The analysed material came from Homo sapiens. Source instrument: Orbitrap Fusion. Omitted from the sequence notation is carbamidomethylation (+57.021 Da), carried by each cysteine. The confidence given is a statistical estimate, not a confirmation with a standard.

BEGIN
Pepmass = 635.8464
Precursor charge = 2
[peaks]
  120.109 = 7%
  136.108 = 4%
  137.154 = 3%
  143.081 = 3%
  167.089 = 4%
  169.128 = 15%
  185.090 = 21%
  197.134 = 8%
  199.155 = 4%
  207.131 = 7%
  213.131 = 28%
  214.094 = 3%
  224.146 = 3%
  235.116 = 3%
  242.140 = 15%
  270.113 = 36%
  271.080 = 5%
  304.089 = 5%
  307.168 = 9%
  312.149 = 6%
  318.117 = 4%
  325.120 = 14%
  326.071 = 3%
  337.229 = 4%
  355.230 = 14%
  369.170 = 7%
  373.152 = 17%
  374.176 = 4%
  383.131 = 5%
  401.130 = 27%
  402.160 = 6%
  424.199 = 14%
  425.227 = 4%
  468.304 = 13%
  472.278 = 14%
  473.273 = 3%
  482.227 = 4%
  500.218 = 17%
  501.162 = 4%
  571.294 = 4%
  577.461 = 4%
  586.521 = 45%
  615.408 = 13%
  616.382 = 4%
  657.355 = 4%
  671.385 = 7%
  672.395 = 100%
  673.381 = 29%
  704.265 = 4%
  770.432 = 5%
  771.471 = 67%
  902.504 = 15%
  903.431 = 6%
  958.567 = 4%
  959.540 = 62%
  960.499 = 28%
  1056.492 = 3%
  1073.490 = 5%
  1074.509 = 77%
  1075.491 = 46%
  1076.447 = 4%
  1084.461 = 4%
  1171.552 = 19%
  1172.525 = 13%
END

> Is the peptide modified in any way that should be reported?
Yes, record a heavy SILAC label on R12.

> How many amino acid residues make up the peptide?
12 residues.

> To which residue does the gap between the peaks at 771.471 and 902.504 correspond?
Subtraction gives 131.033, which matches the residue mass of methionine (M) (131.040).

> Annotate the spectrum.
y2 at 242.140; y3 at 355.230; y4 at 468.304; y5 at 615.408; y6 at 672.395; y7 at 771.471; y8 at 902.504; y9 at 959.540; b2 at 197.134; b3 at 312.149; b4 at 369.170; b5 at 500.218; a2 at 169.128; DGM internal at 304.089

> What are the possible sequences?
VPDGMVGFIIGR(+10.01)
Probability correct: 99%
Could also be: nothing close

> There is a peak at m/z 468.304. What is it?
Identity of m/z 468.304: y4 - the last 4 residues (IIGR), charge 1+.

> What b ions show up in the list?
b2, b3, b4 and b5.

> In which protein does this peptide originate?
Far upstream element-binding protein 1 (FUBP1, Q96AE4), residues 107 to 118.

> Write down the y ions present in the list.
y2, y3, y4, y5, y6, y7, y8 and y9.